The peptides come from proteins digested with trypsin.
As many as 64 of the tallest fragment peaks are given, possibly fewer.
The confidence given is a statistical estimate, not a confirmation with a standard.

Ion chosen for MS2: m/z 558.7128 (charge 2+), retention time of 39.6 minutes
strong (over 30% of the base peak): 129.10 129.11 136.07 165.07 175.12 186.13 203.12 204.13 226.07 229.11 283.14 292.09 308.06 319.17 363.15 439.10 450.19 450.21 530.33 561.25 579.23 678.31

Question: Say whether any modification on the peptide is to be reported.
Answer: Reportable modification: yes; oxidation on M1 and carbamidomethylation on C2.

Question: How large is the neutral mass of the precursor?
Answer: It is 1115.411 Da, since (m/z − 1.00728) × 2 gives that value.

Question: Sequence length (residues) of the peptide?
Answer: 9 residues.

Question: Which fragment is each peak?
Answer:
129.10	y1-H2O
186.13	y2-H2O
204.13	y2
229.11	internal VE
308.06	b2
319.17	y3
439.10	b3
450.21	y4
561.25	y5-H2O
579.23	y5
678.31	y6

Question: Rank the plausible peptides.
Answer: M[+15.9949]C[+57.0215]MVEMDGK
How sure: fairly confident, 95%

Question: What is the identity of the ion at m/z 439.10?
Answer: At m/z 439.10 the ion is b3, which denotes the first 3 residues (MCM), charge 1+.

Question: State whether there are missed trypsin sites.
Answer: None.

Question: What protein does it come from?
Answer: NADH-quinone oxidoreductase subunit G (EGM89_05315, A0AB74KLD8, Helicobacter pylori), residues 47 to 55 (other genes whose proteins hold it: 38).